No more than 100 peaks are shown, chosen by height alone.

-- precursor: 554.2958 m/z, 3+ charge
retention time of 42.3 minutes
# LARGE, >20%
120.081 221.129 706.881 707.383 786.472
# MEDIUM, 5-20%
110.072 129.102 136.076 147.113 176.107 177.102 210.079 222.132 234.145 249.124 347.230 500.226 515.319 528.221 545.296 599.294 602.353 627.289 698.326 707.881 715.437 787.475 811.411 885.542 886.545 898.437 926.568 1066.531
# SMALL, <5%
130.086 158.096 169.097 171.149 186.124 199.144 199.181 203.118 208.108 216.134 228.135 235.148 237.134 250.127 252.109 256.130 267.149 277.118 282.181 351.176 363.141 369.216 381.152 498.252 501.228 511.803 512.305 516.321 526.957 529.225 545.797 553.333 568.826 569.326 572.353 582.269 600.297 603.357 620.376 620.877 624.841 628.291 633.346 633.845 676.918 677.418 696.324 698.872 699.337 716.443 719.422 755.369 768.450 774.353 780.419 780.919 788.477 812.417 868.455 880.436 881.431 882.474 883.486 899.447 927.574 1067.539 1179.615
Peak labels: y1 +K at 147.113, y2 +S at 234.145, y3 +I at 347.230, y5 +PA at 515.319, y6 +S at 602.353, y7 +I at 715.437, y8 +A at 786.472, y9 +V at 885.542, y10++ +H at 511.803, y11++ +N at 568.826, y12++ +E at 633.346, y13++ +F at 706.881, y14++ +F at 780.419, b2 +TF at 249.124, y1-H2O at 129.102, y1-NH3 at 130.086, y2-H2O at 216.134, y12-NH3++ at 624.841, a2 at 221.129, internal-PA at 169.097, internal-HV at 237.134, internal-NH at 252.109, internal-SPA at 256.130, internal-FE at 277.118, internal-PAI at 282.181, internal-NHV at 351.176, internal-ENH-H2O at 363.141, internal-AISP at 369.216, internal-ENH at 381.152, internal-FENH at 528.221, imm(H) at 110.072, imm(F) at 120.081, a2 M+1 at 222.132, y2 M+1 at 235.148, b2 M+1 at 250.127, y10++ M+1 at 512.305, y5 M+1 at 516.321, internal-FENH M+1 at 529.225, y11++ M+1 at 569.326, y6 M+1 at 603.357, y12++ M+1 at 633.845, y13++ M+1 at 707.383, y13++ M+2 at 707.881, y7 M+1 at 716.443, y14++ M+1 at 780.919, y8 M+1 at 787.475, y8 M+2 at 788.477, y9 M+1 at 886.545
Sequence: TFFENHVAISPAISK - confident
Precursor error: +2.1 ppm; Explained intensity: 69%; Bond coverage: 13 of 14; Protein's organism: Homo sapiens; Neutral mass: 1659.866 Da; Order not fixed by the main ion series: P11-A12

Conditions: Species sampled: Homo sapiens. Fragmentation | HCD.